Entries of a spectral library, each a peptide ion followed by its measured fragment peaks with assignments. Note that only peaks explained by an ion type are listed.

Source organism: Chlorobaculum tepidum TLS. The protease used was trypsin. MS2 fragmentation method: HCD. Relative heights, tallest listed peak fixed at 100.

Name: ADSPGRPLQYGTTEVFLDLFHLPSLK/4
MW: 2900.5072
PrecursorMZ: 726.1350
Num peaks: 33
183.149 14 int. PL-CO
185.092 15 int. SP
187.071 62 b2
201.123 13 int. SL
203.102 12 int. TT
211.144 18 int. PL
229.118 15 int. EV
231.097 22 int. TE
260.197 11 y2
274.103 17 b3
330.166 9 int. TEV
339.202 10 y6-NH3²⁺
347.716 11 y6²⁺
376.187 11 int. EVF
398.216 21 int. LFH
426.270 9 y4-H2O
444.281 100 y4
513.245 14 int. DLFH
557.365 28 y5
591.847 9 y10²⁺
649.376 19 int. PGRPLQ
665.382 14 y11²⁺
694.424 30 y6
714.915 9 y12²⁺
841.490 28 y7
871.473 9 y15-H2O²⁺
904.459 11 b9-H2O
922.473 18 b9
954.576 18 y8
1069.603 51 y9
1182.687 30 y10
1329.754 41 y11
1428.819 12 y12
Assignment confidence: near certain

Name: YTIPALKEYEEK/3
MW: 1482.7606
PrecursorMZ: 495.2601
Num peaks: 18
237.123 30 a2
247.107 16 b2-H2O
258.145 12 y2-H2O
265.118 17 b2
276.155 16 y2
282.181 25 int. IPA
505.263 10 y8²⁺
539.319 6 int. PALKE
544.785 5 y9-H2O²⁺
553.790 100 y9²⁺
568.261 15 y4
610.335 7 y10²⁺
697.304 21 y5
702.383 6 int. PALKEY
825.398 28 y6
938.482 27 y7
1009.519 23 y8
1106.572 38 y9
Assignment confidence: near certain

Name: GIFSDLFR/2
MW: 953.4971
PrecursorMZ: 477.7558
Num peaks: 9
207.112 12 int. FS-CO
235.108 10 int. FS
305.159 8 y2-NH3
322.185 12 y2
350.135 10 int. FSD
435.271 28 y3
550.298 33 y4
637.329 56 y5
784.398 100 y6
Assignment confidence: near certain

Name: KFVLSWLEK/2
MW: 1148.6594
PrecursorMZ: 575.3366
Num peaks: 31
183.113 8 int. LS-H2O
185.165 6 int. VL-CO
201.123 8 int. LS
213.160 8 int. VL
215.139 10 int. LE-CO
219.149 9 int. FV-CO
243.133 10 int. LE
247.144 8 int. FV
258.145 35 y2-H2O
258.159 9 b2-H2O
259.144 17 b2-NH3
272.175 7 int. WL-CO
274.119 9 int. SW
276.155 44 y2
276.170 12 b2
300.171 7 int. WL
357.228 12 b3-H2O
375.239 14 b3
387.202 16 int. LSW
389.240 38 y3
429.251 13 b7-NH3²⁺
447.262 8 int. FVLS
486.271 7 int. VLSW
488.322 9 b4
557.346 8 b5-H2O
566.823 13 prec-NH3²⁺
662.351 44 y5
761.433 13 b6
775.435 50 y6
1003.562 11 b8
1021.571 100 y8
Assignment confidence: near certain